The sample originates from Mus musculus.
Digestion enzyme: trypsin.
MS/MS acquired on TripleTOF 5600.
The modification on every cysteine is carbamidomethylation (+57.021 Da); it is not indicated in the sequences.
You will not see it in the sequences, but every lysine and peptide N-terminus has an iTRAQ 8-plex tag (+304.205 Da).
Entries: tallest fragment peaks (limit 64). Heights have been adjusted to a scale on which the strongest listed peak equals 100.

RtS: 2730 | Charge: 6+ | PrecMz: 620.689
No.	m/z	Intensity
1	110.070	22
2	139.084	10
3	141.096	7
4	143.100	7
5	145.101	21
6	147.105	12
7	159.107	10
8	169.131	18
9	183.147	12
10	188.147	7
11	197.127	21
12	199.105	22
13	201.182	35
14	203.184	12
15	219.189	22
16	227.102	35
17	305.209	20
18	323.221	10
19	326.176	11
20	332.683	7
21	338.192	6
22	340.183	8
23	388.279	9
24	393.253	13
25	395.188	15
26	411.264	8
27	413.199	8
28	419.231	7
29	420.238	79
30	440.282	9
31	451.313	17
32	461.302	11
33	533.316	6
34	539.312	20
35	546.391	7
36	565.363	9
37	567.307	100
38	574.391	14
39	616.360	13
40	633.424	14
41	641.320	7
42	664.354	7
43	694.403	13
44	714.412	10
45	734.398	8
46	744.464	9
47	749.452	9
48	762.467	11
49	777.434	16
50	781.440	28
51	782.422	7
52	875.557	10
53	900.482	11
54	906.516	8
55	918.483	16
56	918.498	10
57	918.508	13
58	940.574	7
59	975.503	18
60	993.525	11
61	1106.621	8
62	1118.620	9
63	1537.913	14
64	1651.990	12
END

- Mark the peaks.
  - 451.313: y1
- 565.363: y2
- 694.403: y3
- 781.440: y4
- 918.498: y5
- 1118.620: y7
- 616.360: y8^2
- 714.412: y10^2
- 420.238: b1
- 567.307: b2
- 664.354: b3
- 777.434: b4
- 993.525: b6
- 1106.621: b7
- 1651.990: b9
- 900.482: y5-H2O
- 975.503: b6-H2O
- 539.312: a2
- 749.452: a4
- 197.127: internal PV
- 227.102: internal PE
- 546.391: internal IK
- 633.424: internal SIK
- 641.320: internal PEVSVE
- 762.467: internal ESIK
- 110.070: immonium H

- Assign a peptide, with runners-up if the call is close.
  DFPLESIKLPEVSVEPVLTVHSENK
Probability: 99%

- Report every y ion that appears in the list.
  y1, y2, y3, y4, y5, y7, y8 and y10.

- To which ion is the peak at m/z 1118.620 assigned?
  You are looking at y7 at m/z 1118.620, which corresponds to the last 7 residues (TVHSENK), charge 1+.

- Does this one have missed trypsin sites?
  Missed cleavages: 1; C-terminal to K8.